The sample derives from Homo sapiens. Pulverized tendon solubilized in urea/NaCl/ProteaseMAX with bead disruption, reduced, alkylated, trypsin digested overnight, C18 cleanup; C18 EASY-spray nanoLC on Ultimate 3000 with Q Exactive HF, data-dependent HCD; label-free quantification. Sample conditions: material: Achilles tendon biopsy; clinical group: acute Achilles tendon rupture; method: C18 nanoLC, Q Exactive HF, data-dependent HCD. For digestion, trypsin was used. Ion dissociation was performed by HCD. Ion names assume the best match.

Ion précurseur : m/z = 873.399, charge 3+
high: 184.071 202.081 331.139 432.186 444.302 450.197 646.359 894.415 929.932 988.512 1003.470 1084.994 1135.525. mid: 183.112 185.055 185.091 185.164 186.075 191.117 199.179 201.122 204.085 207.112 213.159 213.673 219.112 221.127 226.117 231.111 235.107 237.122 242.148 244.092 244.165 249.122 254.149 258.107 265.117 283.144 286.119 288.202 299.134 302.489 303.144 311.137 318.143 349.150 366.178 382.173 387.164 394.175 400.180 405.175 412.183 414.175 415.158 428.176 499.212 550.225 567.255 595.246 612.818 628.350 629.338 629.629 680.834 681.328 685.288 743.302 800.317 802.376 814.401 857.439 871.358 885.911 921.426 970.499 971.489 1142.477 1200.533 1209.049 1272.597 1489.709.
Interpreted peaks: y3 = 444.302, y5 = 646.359, y8 = 988.512, y11^2+ = 680.834, y12 = 1489.709, y13^2+ = 802.376, y15^2+ = 894.415, y16^2+ = 929.932, y17^2+ = 1003.470, y18^2+ = 1084.994, y19^2+ = 1135.525, y20^2+ = 1209.049, b2 = 202.081, b3 = 349.150, b4 = 450.197, y5-H2O = 628.350, y5-NH3 = 629.338, y7-NH3 = 857.439, y8-H2O = 970.499, y8-NH3 = 971.489, y10-NH3 = 1272.597, y16-NH3^2+ = 921.426, y20-NH3^2+ = 1200.533, b2-H2O = 184.071, b3-H2O = 331.139, b4-H2O = 432.186, b5-H2O = 595.246, internal-PS = 185.091, internal-FA-CO = 191.117, internal-SF-CO = 207.112, internal-FA = 219.112, internal-FT-CO = 221.127, internal-FT-H2O = 231.111, internal-SF = 235.107, internal-TY-CO = 237.122, internal-NE = 244.092, internal-FT = 249.122, internal-TY = 265.117, internal-YF-CO = 283.144, internal-PSN = 299.134, internal-YF = 311.137, internal-YFA = 382.173, internal-EAW = 387.164, internal-FTY-H2O = 394.175, internal-FTY = 412.183, internal-PSNE = 428.176, internal-PSNEA = 499.212, internal-PSNEAW = 685.288
Best candidate: (cam)-GSFTYFAPSNEAWDNLDSDIRR [0.75]